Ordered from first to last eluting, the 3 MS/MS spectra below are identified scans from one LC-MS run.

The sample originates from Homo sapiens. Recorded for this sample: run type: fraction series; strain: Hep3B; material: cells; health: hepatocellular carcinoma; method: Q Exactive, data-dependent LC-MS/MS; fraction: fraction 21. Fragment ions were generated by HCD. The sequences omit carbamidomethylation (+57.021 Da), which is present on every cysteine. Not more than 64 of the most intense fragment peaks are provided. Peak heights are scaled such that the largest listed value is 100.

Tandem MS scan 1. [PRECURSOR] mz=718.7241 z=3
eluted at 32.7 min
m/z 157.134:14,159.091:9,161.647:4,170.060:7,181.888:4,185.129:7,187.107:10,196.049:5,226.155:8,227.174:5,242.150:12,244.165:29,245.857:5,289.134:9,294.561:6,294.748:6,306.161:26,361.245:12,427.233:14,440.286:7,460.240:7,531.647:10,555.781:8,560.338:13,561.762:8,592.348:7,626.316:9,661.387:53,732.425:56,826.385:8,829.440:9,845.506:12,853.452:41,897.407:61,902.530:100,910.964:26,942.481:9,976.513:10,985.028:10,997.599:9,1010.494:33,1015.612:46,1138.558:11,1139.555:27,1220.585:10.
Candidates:
#1 ALMNHCGLLQLGLATAQTLK isolated at M+1: 0.90
Elemental formula: C93H161N27O27S2
Explained intensity: 63%
Bonds covered: 10 of 19
From protein: Sec1 family domain-containing protein 2 (SCFD2, Q8WU76)
Taxon: Homo sapiens
Observed mass: 2153.150 Da (M+1 peak)
Annotation: a(2) = 157.134, b(2) = 185.129, LL internal = 227.174, LQ internal = 242.150, y(3) = 361.245, y(5) = 560.338, b(11)++ = 626.316, y(6) = 661.387, y(7) = 732.425, y(8) = 845.506, b(8) = 897.407, y(9) = 902.530, y(18)-NH3++ = 976.513, y(18)++ = 985.028, y(10)-H2O = 997.599, b(9) = 1010.494, y(10) = 1015.612, b(10) = 1138.558, b(10) isotope = 1139.555

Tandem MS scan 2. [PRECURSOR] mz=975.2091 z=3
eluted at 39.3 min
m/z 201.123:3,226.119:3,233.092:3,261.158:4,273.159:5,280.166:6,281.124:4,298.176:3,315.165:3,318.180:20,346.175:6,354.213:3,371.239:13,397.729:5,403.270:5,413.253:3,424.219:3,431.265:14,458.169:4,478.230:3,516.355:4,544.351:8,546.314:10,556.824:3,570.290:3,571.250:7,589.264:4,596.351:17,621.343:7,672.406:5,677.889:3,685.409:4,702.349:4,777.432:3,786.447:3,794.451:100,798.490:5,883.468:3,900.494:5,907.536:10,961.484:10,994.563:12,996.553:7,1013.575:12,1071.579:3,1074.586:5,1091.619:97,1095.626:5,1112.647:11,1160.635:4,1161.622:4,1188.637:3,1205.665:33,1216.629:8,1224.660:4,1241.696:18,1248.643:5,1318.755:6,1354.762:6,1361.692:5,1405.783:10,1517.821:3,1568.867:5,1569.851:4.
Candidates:
#1 AVFLLQNNLVELYSLNPSLPTPQPVR isolated at M+1: 0.90
Elemental formula: C135H216N34O38
Explained intensity: 82%
Bonds covered: 19 of 25
From protein: WD repeat-containing protein 3 (WDR3, Q9UNX4)
Taxon: Homo sapiens
Observed mass: 2922.605 Da (M+1 peak)
Annotation: SL internal = 201.123, PQ internal = 226.119, FL internal = 261.158, PSL-H2O internal = 280.166, PSL internal = 298.176, SLN internal = 315.165, b(3) = 318.180, y(3)-NH3 = 354.213, y(3) = 371.239, y(7)++ = 397.729, a(4) = 403.270, b(4)-H2O = 413.253, PTPQ internal = 424.219, b(4) = 431.265, YSLN internal = 478.230, a(5) = 516.355, b(5) = 544.351, y(10)++ = 546.314, y(5) = 596.351, b(6) = 672.406, y(7)-NH3 = 777.432, b(7) = 786.447, y(7) = 794.451, b(8)-NH3 = 883.468, b(8) = 900.494, y(8) = 907.536, y(9) = 994.563, b(9)-NH3 = 996.553, b(9) = 1013.575, y(10)-NH3 = 1074.586, y(10) = 1091.619, b(10)-NH3 = 1095.626, b(10) = 1112.647, y(11)-NH3 = 1188.637, y(11) = 1205.665, b(11)-NH3 = 1224.660, b(11) = 1241.696, y(12) = 1318.755, b(12) = 1354.762, y(13) = 1405.783, b(13) = 1517.821

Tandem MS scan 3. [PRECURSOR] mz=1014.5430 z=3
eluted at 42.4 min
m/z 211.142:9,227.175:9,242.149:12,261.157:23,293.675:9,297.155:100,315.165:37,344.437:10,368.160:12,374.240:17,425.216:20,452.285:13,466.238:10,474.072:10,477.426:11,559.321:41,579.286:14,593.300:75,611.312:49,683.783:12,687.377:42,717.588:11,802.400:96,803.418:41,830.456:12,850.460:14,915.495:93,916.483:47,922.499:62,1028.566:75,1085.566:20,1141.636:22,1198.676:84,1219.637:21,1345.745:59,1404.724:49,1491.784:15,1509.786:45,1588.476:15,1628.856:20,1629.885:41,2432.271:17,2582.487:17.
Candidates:
#1 QSVPAQPGQTSPLLQYFGILLDQGQLNK isolated at M+1: 0.90
Elemental formula: C137H218N36O42
Explained intensity: 68%
Bonds covered: 13 of 27
From protein: Clathrin heavy chain 1 (CLTC, Q00610)
Taxon: Homo sapiens
Observed mass: 3040.607 Da (M+1 peak)
Annotation: PL internal = 211.142, LL internal = 227.175, LQ internal = 242.149, y(2) = 261.157, b(3)-H2O = 297.155, b(3) = 315.165, YFG internal = 368.160, y(3) = 374.240, PLLQ internal = 452.285, b(5)-NH3 = 466.238, y(5) = 559.321, PAQPGQ internal = 579.286, b(6)-H2O = 593.300, b(6) = 611.312, y(6) = 687.377, y(7) = 802.400, y(8) = 915.495, y(9) = 1028.566, y(10) = 1141.636, y(11) = 1198.676, y(12) = 1345.745, b(14) = 1404.724, y(13)-NH3 = 1491.784